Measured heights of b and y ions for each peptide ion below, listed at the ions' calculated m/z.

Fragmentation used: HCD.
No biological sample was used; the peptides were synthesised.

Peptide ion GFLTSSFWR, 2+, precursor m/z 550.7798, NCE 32
mz 175.119 intens 70 y1
mz 205.097 intens 350 b2
mz 318.181 intens 100 b3
mz 361.198 intens 40 y2
mz 419.229 intens 50 b4
mz 508.267 intens 60 y3
mz 595.299 intens 180 y4
mz 682.331 intens 589 y5
mz 783.378 intens 999 y6
mz 896.462 intens 380 y7

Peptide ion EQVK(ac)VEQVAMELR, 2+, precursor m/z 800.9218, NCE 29
mz 175.119 intens 90 y1
mz 258.108 intens 370 b2
mz 288.203 intens 160 y2
mz 357.177 intens 130 b3
mz 417.246 intens 130 y3
mz 527.282 intens 140 b4
mz 548.286 intens 150 y4
mz 619.323 intens 400 y5
mz 622.837 intens 70 y10++
mz 626.351 intens 90 b5
mz 672.371 intens 60 y11++
mz 718.392 intens 220 y6
mz 755.393 intens 20 b6
mz 846.450 intens 310 y7
mz 883.452 intens 20 b7
mz 975.493 intens 999 y8
mz 982.520 intens 20 b8
mz 1074.561 intens 849 y9
mz 1244.667 intens 460 y10
mz 1343.735 intens 200 y11

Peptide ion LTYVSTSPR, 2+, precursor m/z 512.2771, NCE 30
mz 175.119 intens 40 y1
mz 215.139 intens 240 b2
mz 272.172 intens 40 y2
mz 359.204 intens 60 y3
mz 378.202 intens 70 b3
mz 405.211 intens 30 y7++
mz 460.251 intens 130 y4
mz 477.271 intens 20 b4
mz 547.283 intens 999 y5
mz 646.352 intens 509 y6
mz 809.415 intens 679 y7
mz 910.463 intens 160 y8

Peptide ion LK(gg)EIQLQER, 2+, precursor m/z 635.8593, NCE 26
mz 175.119 intens 50 y1
mz 304.162 intens 60 y2
mz 356.229 intens 180 b2
mz 432.220 intens 110 y3
mz 485.272 intens 190 b3
mz 545.304 intens 150 y4
mz 579.317 intens 350 y8++
mz 598.356 intens 90 b4
mz 673.363 intens 280 y5
mz 726.414 intens 60 b5
mz 786.447 intens 320 y6
mz 839.499 intens 50 b6
mz 915.489 intens 999 y7
mz 967.557 intens 20 b7
mz 1096.600 intens 30 b8
mz 1157.627 intens 30 y8

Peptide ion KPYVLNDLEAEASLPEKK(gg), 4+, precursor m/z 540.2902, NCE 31
mz 226.155 intens 30 b2
mz 261.156 intens 30 y1
mz 308.177 intens 170 y4++
mz 364.719 intens 30 y5++
mz 389.251 intens 110 y2
mz 415.724 intens 90 b7++
mz 443.753 intens 10 y7++
mz 488.287 intens 170 b4
mz 508.275 intens 20 y8++
mz 518.293 intens 40 y3
mz 536.787 intens 10 b9++
mz 543.793 intens 30 y9++
mz 572.306 intens 20 b10++
mz 601.371 intens 140 b5
mz 608.314 intens 20 y10++
mz 615.346 intens 999 y4
mz 636.827 intens 20 b11++
mz 715.414 intens 50 b6
mz 728.430 intens 120 y5
mz 815.462 intens 150 y6
mz 830.441 intens 579 b7
mz 886.499 intens 130 y7
mz 943.525 intens 110 b8
mz 1015.542 intens 30 y8
mz 1072.567 intens 60 b9

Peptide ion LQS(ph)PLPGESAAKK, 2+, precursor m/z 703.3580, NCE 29
mz 147.113 intens 60 y1
mz 242.150 intens 260 b2
mz 275.208 intens 30 y2
mz 346.245 intens 20 y3
mz 394.219 intens 70 y8++
mz 409.148 intens 240 b3
mz 450.761 intens 20 y9++
mz 499.287 intens 70 y10++
mz 504.314 intens 60 y5
mz 506.201 intens 20 b4
mz 582.787 intens 120 y11++
mz 619.285 intens 120 b5
mz 646.816 intens 20 y12++
mz 690.378 intens 50 y7
mz 787.431 intens 999 y8
mz 900.515 intens 40 y9
mz 902.402 intens 10 b8
mz 997.568 intens 569 y10
mz 1164.566 intens 150 y11

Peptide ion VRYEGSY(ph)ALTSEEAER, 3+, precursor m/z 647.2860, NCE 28
mz 175.119 intens 110 y1
mz 256.177 intens 10 b2
mz 304.162 intens 50 y2
mz 360.662 intens 20 y6++
mz 375.199 intens 150 y3
mz 411.185 intens 80 y7++
mz 468.187 intens 290 b7++
mz 503.705 intens 210 b8++
mz 504.241 intens 270 y4
mz 548.283 intens 70 b4
mz 560.247 intens 60 b9++
mz 605.304 intens 60 b5
mz 610.771 intens 280 b10++
mz 633.284 intens 350 y5
mz 692.336 intens 120 b6
mz 720.316 intens 889 y6
mz 821.364 intens 999 y7
mz 934.448 intens 170 y8
mz 935.366 intens 330 b7
mz 1005.485 intens 50 y9
mz 1006.403 intens 979 b8
mz 1119.487 intens 430 b9
mz 1220.535 intens 50 b10

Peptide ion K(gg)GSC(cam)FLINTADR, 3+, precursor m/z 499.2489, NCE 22
mz 175.119 intens 20 y1
mz 231.619 intens 10 y4++
mz 288.640 intens 50 y5++
mz 290.146 intens 20 y2
mz 345.182 intens 110 y6++
mz 347.652 intens 70 b5++
mz 361.183 intens 120 y3
mz 401.725 intens 10 y7++
mz 404.195 intens 340 b6++
mz 460.737 intens 130 b7++
mz 462.231 intens 230 y4
mz 517.758 intens 30 b8++
mz 547.229 intens 90 b4
mz 568.282 intens 60 b9++
mz 576.274 intens 999 y5
mz 689.358 intens 440 y6
mz 694.298 intens 470 b5
mz 802.442 intens 40 y7
mz 807.382 intens 719 b6
mz 920.466 intens 100 b7
mz 1034.509 intens 10 b8

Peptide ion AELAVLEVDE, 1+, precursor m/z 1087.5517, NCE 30
mz 148.060 intens 60 y1
mz 201.087 intens 200 b2
mz 263.087 intens 90 y2
mz 314.171 intens 839 b3
mz 362.156 intens 140 y3
mz 385.208 intens 999 b4
mz 484.277 intens 689 b5
mz 491.198 intens 30 y4
mz 597.361 intens 270 b6
mz 604.282 intens 60 y5
mz 726.403 intens 220 b7
mz 825.472 intens 40 b8

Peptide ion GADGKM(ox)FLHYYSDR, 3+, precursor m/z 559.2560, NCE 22
mz 129.066 intens 242 b2
mz 175.119 intens 383 y1
mz 244.093 intens 131 b3
mz 377.178 intens 111 y3
mz 420.685 intens 555 y6++
mz 429.209 intens 50 b5
mz 477.227 intens 71 y7++
mz 487.232 intens 999 b9++
mz 540.241 intens 858 y4
mz 550.762 intens 172 y8++
mz 568.763 intens 363 b10++
mz 624.279 intens 262 y9++
mz 650.295 intens 91 b11++
mz 688.327 intens 202 y10++
mz 703.305 intens 959 y5
mz 716.838 intens 504 y11++
mz 723.313 intens 101 b7
mz 751.324 intens 565 b13++
mz 774.351 intens 646 y12++
mz 836.397 intens 262 b8
mz 840.363 intens 262 y6

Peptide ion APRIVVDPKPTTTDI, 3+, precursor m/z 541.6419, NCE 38
mz 132.102 intens 270 y1
mz 169.097 intens 30 b2
mz 247.129 intens 170 y2
mz 325.198 intens 50 b3
mz 376.227 intens 20 b7++
mz 438.282 intens 50 b4
mz 537.351 intens 160 b5
mz 636.419 intens 90 b6
mz 647.325 intens 20 y6
mz 746.412 intens 20 b14++
mz 751.446 intens 999 b7
mz 848.499 intens 30 b8
mz 872.472 intens 20 y8
mz 976.594 intens 90 b9

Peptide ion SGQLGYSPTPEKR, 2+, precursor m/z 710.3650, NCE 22
mz 145.061 intens 30 b2
mz 175.119 intens 200 y1
mz 273.119 intens 629 b3
mz 303.214 intens 519 y2
mz 386.203 intens 330 b4
mz 443.225 intens 280 b5
mz 517.767 intens 250 y9++
mz 529.309 intens 220 y4
mz 574.309 intens 390 y10++
mz 606.288 intens 350 b6
mz 638.338 intens 190 y11++
mz 693.320 intens 350 b7
mz 727.410 intens 999 y6
mz 814.442 intens 969 y7
mz 891.421 intens 120 b9
mz 977.505 intens 330 y8
mz 1034.526 intens 979 y9
mz 1117.516 intens 300 b11
mz 1147.611 intens 210 y10
mz 1245.611 intens 90 b12

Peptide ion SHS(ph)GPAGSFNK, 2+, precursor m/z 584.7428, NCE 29
mz 147.113 intens 270 y1
mz 225.098 intens 999 b2
mz 261.156 intens 200 y2
mz 392.097 intens 120 b3
mz 408.224 intens 90 y3
mz 449.118 intens 40 b4
mz 495.256 intens 60 y4
mz 541.227 intens 270 y10++
mz 552.278 intens 240 y5
mz 617.208 intens 80 b6
mz 623.315 intens 30 y6
mz 674.229 intens 70 b7
mz 720.367 intens 170 y7
mz 761.261 intens 90 b8
mz 777.389 intens 629 y8
mz 908.330 intens 60 b9
mz 944.387 intens 430 y9
mz 1022.373 intens 100 b10